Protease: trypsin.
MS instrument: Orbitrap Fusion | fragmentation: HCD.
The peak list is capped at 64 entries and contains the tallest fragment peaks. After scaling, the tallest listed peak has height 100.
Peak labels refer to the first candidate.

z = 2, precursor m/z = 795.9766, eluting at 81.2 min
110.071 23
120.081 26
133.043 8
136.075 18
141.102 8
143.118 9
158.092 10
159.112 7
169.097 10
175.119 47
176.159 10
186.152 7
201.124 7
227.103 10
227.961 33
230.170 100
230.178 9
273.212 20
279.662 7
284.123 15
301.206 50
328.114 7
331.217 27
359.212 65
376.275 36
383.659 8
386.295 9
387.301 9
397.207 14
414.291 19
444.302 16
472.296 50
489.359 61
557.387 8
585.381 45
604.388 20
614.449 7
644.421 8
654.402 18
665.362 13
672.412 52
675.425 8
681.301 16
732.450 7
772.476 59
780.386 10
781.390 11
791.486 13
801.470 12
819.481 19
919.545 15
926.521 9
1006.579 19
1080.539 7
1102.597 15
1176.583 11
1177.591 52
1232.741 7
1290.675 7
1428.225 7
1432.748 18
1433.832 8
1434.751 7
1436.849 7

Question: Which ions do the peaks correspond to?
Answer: {"120.081": "immonium F", "141.102": "int. PA-CO", "169.097": "int. PA", "201.124": "int. IS", "230.170": "cleaved tag", "284.123": "int. PAD", "331.217": "a1", "359.212": "b1", "376.275": "y1", "397.207": "int. PADL", "444.302": "a2", "472.296": "b2", "489.359": "y2", "557.387": "a3", "585.381": "b3", "604.388": "y3", "644.421": "a4", "654.402": "b4-H2O", "672.412": "b4", "675.425": "y4", "772.476": "y5", "791.486": "a5", "801.470": "b5-H2O", "819.481": "b5", "919.545": "y6", "1006.579": "y7", "1102.597": "b8", "1232.741": "y9"}

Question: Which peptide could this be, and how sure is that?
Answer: (tmt)-ELISFPADLK(tmt) - secure, 99%

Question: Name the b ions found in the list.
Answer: b1, b2, b3, b4, b5 and b8.

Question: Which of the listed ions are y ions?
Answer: y1, y2, y3, y4, y5, y6, y7 and y9.

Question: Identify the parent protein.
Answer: non-specific serine/threonine protein kinase (sti, M9PI41), residues 343 to 352.